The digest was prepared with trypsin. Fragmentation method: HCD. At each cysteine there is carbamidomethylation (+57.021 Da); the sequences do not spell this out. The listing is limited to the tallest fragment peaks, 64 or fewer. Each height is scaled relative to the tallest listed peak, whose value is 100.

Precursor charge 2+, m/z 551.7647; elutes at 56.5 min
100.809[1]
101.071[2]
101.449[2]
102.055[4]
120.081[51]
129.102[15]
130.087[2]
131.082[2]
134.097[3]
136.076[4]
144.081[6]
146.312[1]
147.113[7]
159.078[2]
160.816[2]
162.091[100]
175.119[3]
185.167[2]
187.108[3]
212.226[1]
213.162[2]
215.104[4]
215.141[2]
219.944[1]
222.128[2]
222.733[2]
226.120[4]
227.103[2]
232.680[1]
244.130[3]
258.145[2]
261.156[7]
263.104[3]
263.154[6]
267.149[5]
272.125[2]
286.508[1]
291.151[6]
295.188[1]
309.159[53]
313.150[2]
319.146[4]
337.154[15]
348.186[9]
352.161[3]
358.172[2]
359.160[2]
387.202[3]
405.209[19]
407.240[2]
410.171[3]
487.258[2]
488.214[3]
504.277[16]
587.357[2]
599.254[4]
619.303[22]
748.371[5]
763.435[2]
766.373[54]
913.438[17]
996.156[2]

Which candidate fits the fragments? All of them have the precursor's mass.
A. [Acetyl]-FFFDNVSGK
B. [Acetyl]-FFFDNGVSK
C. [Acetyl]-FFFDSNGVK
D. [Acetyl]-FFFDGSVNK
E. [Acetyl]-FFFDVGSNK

Option E. Matched b and y fragment ions: 7 for A, 7 for B, 7 for C, 8 for D and 10 for E.

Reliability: 0.99
Ions assigned: y1 = 147.113, y2 = 261.156, y3 = 348.186, y4 = 405.209, y5 = 504.277, y6 = 619.303, y7 = 766.373, y8 = 913.438, b2 = 337.154, b4 = 599.254, y1-H2O = 129.102, y1-NH3 = 130.087, y2-NH3 = 244.130, y4-H2O = 387.202, b2-H2O = 319.146, a1 = 162.091, a2 = 309.159, int(DV-CO) = 187.108, int(DV) = 215.104, int(FD) = 263.104, int(DVG) = 272.125, int(VGSN) = 358.172, int(FFD) = 410.171, imm(F) = 120.081